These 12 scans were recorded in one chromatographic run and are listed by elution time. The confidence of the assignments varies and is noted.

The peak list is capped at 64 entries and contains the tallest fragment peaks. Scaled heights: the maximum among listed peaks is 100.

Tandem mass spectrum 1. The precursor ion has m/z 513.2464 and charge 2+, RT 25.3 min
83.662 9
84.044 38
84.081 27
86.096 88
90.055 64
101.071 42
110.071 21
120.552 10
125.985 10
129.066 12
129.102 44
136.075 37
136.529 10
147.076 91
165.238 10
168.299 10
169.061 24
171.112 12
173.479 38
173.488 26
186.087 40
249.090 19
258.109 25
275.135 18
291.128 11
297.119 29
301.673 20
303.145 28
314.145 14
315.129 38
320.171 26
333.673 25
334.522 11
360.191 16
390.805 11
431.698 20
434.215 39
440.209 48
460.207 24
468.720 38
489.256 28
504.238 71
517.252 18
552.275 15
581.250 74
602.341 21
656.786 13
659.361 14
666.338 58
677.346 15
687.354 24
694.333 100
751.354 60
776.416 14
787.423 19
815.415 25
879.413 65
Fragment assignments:
694.333: b5
147.076: y2
86.096: imm. L/I
581.250: b4
504.238: prec-H2O++
879.413: b7
90.055: y1
751.354: b6
666.338: a5
440.209: b7++
101.071: imm. Q
186.087: int GQ
434.215: b3
315.129: y4-NH3
84.044: imm. Q-NH3
468.720: b8++
136.075: imm. Y
303.145: b2-NH3
320.171: b2
258.109: y3-NH3
815.415: b7-CH4SO
687.354: b6-CH4SO
460.207: b8-NH3++
431.698: b7-NH3++
275.135: y3
517.252: b4-CH4SO
314.145: y4-H2O
129.066: y2-H2O
171.112: int IG
291.128: b4++
Peptide matches:
1) YRNM[Oxidation]IGQGA [0.95]
Calculated mass: 1024.4760 Da | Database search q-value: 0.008 | Precursor neutral mass: 1024.478 Da

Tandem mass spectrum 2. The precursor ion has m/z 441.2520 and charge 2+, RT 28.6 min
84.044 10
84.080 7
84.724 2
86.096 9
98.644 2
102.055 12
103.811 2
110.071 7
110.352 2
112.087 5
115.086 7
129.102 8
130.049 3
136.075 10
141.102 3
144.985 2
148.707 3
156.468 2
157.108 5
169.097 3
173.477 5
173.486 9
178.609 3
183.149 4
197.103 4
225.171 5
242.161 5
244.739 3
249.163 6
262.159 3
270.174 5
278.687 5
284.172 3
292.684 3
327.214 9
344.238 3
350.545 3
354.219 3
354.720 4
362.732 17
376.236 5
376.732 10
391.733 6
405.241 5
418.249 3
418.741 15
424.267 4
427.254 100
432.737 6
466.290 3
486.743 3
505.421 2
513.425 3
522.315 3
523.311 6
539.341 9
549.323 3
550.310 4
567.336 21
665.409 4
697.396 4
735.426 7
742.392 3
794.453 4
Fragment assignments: -
Peptide matches: no reliable match
Precursor neutral mass: 880.489 Da

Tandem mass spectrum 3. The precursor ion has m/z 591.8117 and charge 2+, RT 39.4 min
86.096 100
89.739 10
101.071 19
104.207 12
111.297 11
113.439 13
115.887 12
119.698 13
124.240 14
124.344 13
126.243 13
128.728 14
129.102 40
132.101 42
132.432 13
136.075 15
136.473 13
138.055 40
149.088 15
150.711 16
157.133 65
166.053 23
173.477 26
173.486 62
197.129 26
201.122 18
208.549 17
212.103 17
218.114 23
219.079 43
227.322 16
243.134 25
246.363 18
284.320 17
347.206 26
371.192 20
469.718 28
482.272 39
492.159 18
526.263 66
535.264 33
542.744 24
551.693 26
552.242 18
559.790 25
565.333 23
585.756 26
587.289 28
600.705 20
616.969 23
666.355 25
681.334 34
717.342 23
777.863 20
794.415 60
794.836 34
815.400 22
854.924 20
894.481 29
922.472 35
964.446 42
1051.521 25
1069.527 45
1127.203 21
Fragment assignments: -
Peptide matches: unknown
Precursor neutral mass: 1181.609 Da
A peptide near this m/z would explain some peaks: IPRDPSQQEL, charge 2, m/z 591.81; its peaks: y1 132.101, b4 482.272, b6 666.355, b7 794.415, b8 922.472, b9 1051.521, y9 1069.527

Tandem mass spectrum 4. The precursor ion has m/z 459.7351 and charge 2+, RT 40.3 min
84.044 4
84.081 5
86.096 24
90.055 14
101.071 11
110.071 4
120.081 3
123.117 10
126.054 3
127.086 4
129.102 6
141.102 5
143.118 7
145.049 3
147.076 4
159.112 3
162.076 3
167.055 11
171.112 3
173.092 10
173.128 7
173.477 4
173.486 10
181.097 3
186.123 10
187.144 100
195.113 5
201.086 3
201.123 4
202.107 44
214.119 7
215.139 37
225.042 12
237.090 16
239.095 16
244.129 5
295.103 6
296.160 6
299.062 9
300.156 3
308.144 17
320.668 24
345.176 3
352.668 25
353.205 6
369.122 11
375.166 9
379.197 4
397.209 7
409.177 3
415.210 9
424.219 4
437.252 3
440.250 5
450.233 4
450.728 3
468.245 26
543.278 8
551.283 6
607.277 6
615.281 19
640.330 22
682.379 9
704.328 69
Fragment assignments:
187.144: a2
704.328: y7
215.139: b2
468.245: int PPTTA
86.096: imm. L/I
640.330: y7-CH4SO
615.281: int PPTTAM[Oxidation]
237.090: y2
90.055: y1
173.092: y2-CH4SO
682.379: b7
543.278: y6-CH4SO
397.209: int PPTT
296.160: int PPT
607.277: y6
244.129: y3-CH4SO
409.177: y4
450.728: prec-H2O++
345.176: y4-CH4SO
300.156: int PTT
Peptide matches:
1) TLPPTTAM[Oxidation]A [0.85]
Calculated mass: 917.4528 Da | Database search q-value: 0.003 | Precursor neutral mass: 917.456 Da

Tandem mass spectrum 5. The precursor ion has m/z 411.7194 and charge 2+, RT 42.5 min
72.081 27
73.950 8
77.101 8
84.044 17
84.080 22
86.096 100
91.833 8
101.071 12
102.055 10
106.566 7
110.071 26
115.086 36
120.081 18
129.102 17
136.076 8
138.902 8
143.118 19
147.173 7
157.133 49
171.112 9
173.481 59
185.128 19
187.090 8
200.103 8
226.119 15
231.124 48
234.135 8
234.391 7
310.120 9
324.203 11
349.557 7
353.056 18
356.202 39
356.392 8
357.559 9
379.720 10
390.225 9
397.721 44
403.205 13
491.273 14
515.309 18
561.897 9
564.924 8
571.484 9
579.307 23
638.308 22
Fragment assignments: -
Peptide matches: no peptide assigned
Precursor neutral mass: 821.424 Da

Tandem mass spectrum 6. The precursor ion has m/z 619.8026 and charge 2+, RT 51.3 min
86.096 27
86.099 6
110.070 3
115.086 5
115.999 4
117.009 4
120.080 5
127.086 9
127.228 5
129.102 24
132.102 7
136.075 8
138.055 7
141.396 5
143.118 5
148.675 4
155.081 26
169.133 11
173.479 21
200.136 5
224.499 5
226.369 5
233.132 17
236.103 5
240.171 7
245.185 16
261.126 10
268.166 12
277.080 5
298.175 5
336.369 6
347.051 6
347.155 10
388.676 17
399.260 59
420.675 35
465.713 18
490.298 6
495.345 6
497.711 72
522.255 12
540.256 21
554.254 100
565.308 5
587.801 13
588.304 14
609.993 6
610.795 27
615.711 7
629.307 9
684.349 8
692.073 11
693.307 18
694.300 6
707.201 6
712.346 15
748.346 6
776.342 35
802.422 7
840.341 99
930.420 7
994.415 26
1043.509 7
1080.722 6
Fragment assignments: -
Peptide matches: unknown
Precursor neutral mass: 1237.591 Da

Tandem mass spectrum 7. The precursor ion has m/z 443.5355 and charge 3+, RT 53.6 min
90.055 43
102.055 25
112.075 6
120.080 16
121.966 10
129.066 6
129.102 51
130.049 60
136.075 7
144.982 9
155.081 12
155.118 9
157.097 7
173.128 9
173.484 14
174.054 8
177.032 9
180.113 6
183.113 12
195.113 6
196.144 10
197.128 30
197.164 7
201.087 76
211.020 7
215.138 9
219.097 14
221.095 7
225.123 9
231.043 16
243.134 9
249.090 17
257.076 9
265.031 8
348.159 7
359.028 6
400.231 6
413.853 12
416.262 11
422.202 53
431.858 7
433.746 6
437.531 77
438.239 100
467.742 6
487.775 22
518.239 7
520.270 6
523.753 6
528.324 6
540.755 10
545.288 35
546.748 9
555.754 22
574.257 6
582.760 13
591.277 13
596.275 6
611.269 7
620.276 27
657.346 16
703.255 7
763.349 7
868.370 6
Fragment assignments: -
Peptide matches: no reliable match
Precursor neutral mass: 1327.585 Da

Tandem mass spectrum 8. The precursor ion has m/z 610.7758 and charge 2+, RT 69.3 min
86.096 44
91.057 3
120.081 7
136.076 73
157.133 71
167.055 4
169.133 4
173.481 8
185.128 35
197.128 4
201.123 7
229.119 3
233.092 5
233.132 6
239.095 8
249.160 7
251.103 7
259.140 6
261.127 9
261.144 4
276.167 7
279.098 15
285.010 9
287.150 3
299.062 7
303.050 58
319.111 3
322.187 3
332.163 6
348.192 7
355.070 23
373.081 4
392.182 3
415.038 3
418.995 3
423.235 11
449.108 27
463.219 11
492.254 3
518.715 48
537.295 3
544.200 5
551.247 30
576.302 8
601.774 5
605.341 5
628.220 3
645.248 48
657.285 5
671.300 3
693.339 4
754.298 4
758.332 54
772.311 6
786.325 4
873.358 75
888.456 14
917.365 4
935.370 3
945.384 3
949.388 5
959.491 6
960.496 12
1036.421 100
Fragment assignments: -
Peptide matches: unassigned
Precursor neutral mass: 1219.537 Da

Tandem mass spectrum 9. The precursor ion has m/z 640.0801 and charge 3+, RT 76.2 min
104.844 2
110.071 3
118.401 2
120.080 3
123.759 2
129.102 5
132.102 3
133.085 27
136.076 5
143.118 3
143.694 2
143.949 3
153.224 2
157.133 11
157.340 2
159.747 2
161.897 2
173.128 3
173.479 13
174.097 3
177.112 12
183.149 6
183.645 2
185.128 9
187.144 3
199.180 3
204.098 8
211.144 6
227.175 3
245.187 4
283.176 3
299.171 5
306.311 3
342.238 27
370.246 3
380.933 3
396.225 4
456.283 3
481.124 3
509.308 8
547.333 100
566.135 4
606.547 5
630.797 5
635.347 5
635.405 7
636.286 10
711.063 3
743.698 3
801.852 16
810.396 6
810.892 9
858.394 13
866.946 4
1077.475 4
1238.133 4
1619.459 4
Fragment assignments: -
Peptide matches: no reliable match
Precursor neutral mass: 1917.218 Da

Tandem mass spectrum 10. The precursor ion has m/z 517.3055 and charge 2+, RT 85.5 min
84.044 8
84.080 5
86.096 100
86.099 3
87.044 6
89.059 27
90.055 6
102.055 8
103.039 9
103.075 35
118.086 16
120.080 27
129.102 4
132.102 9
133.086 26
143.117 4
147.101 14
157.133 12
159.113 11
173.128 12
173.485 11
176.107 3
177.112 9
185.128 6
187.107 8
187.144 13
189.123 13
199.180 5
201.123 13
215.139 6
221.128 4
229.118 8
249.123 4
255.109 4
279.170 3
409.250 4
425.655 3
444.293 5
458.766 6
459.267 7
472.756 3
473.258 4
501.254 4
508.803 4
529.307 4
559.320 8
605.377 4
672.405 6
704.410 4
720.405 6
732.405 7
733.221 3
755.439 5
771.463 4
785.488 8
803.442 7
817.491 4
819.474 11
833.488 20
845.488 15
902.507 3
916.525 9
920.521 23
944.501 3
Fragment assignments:
86.096: imm. L/I
120.080: imm. F
920.521: y8
833.488: y7
118.086: y1
845.488: b7
201.123: b2
189.123: y2
173.128: a2
157.133: int LA-CO
916.525: b8
229.118: int ID
732.405: b6
720.405: y6
185.128: int LA
458.766: b8++
704.410: a6
817.491: a7
605.377: y5
902.507: y8-H2O
Peptide matches:
1) ISIDRFLAV [0.75]
2) LSIDRFIAV [0.20]
Precursor neutral mass: 1032.596 Da

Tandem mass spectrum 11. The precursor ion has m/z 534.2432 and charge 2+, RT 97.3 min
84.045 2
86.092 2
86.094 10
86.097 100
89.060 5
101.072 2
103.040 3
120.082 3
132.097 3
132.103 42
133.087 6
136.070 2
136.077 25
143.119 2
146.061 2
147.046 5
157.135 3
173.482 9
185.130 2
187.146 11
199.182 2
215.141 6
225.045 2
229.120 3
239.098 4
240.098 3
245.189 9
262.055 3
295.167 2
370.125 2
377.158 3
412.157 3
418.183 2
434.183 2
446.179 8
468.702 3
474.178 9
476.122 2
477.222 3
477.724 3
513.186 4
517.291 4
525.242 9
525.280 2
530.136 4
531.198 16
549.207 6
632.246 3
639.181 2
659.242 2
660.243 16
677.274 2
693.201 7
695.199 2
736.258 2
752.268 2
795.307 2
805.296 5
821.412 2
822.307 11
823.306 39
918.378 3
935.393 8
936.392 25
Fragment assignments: -
Peptide matches: no reliable match
Precursor neutral mass: 1066.472 Da

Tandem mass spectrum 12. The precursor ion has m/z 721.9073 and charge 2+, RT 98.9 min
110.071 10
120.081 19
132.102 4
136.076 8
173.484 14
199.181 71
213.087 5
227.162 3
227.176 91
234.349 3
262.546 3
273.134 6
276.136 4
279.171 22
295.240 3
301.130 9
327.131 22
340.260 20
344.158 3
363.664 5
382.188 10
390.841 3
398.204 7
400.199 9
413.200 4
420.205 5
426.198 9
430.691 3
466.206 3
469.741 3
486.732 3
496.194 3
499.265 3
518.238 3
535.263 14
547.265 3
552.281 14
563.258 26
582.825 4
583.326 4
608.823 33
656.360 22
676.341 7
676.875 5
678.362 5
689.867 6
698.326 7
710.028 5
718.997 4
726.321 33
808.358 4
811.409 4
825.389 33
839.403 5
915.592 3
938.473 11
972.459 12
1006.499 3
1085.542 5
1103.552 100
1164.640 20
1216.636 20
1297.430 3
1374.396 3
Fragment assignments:
1103.552: y9
227.176: b2
199.181: a2
608.823: y10++
726.321: int PDNVHY
563.258: int PDNVH
327.131: int PDN
279.171: y2
656.360: b11++
340.260: b3
1216.636: y10
1164.640: b10
120.081: imm. F
552.281: y9++
110.071: imm. H
426.198: int PDNV
301.130: int HY
400.199: int VHY
136.076: imm. Y
273.134: int HY-CO
213.087: int PD
1085.542: y9-H2O
678.362: y5
583.326: b10++ M+1
582.825: b10++
132.102: y1
499.265: int VHYV
547.265: int HYVF
1006.499: y8
466.206: int DNVH
Peptide matches:
1) ILLPDNVHYVFL [0.95]
Calculated mass: 1441.7969 Da | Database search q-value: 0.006 | Precursor neutral mass: 1441.800 Da

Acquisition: The sample analysed here came from Homo sapiens. The sample: run type: fraction series; strain: SK-N-MC expressing HLA-A*02:01; material: cells; health: Ewing sarcoma; treatment: interferon gamma; dose: 100 IU/mL; time: 24 h; extract: HLA class I peptides (bb7.2 immunoprecipitation); fraction: 2. The spectra come from peptides that were not subjected to protease digestion. Acquisition: HCD on Orbitrap Fusion.